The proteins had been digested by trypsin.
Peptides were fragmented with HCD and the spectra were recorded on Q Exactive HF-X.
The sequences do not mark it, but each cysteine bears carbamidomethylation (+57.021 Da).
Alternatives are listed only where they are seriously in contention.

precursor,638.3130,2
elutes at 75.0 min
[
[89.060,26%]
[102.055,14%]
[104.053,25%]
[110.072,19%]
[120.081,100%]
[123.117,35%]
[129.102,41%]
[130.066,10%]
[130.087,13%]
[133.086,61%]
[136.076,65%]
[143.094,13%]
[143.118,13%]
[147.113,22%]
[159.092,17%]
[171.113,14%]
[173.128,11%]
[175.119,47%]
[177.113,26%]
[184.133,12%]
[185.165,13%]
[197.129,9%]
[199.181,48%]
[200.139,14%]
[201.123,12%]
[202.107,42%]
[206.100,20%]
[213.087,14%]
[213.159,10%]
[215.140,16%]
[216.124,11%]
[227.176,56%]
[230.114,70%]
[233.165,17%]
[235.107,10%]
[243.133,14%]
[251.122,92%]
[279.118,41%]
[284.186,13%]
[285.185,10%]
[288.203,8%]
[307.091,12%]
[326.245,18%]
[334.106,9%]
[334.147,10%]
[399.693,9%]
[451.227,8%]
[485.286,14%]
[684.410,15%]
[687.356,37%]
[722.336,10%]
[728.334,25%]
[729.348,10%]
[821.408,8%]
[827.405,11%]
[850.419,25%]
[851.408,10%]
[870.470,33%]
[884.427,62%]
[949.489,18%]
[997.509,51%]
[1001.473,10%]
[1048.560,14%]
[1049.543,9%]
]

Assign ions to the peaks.
175.119,y1 +R
451.227,y3 +FE
728.334,y5 +NY
827.405,y6 +V
884.427,y7 +G
997.509,y8 +L
279.118,b2 +MF
251.122,a2
102.055,imm E
104.053,imm M
120.081,imm F
136.076,imm Y

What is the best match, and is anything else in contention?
{"MFLGVNYFER": "high"}